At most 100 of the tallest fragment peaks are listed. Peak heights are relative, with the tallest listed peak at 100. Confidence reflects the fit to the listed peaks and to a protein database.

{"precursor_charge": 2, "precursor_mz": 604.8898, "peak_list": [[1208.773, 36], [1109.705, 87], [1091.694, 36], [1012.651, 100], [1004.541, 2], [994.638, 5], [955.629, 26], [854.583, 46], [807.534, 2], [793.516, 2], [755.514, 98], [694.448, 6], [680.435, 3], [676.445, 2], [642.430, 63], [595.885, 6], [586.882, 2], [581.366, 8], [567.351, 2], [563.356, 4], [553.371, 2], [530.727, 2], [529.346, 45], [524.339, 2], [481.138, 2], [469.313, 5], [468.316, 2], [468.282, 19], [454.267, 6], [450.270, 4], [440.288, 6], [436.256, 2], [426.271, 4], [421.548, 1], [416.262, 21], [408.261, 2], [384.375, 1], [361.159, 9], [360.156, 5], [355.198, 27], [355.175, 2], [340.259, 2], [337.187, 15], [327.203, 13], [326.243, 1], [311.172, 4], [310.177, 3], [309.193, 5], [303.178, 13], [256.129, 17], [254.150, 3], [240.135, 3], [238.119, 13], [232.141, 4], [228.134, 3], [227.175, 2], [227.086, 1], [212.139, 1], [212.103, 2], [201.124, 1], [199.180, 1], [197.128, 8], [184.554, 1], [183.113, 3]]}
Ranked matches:
1) VPGTVLILLAGR, probability 0.99
PTMs: none; Monoisotopic mass: 1207.7652 Da; Matched intensity: 90%; Cleavages seen: 10 of 11; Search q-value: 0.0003; Residues the ladder does not order: G11-R12
Ion assignments: internal-TV-H2O 183.113; b2 197.128; internal-LI-CO 199.180; internal-TV 201.124; internal-LI 227.175; y2 232.141; internal-PGT-H2O 238.119; b3 254.150; internal-PGT 256.129; y3 303.178; internal-VLI 326.243; a4 327.203; b4-H2O 337.187; internal-LIL 340.259; b4 355.198; y4 416.262; a5 426.271; b5-H2O 436.256; b5 454.267; internal-PGTVL 468.282; y9-H2O++ 469.313; y5 529.346; b6 567.351; internal-PGTVLI 581.366; precursor-H2O++ 595.885; y6 642.430; b7 680.435; y7 755.514; b8 793.516; y8 854.583; y9 955.629; y10-H2O 994.638; y10 1012.651; y11-H2O 1091.694; y11 1109.705; precursor 1208.773

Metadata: Source organism: Saccharomyces cerevisiae. The sample: material: affinity pull-down eluate. Peptides were produced with trypsin as the protease. The instrument was Orbitrap Fusion Lumos. Note that fragments of known charge are reported as if singly charged.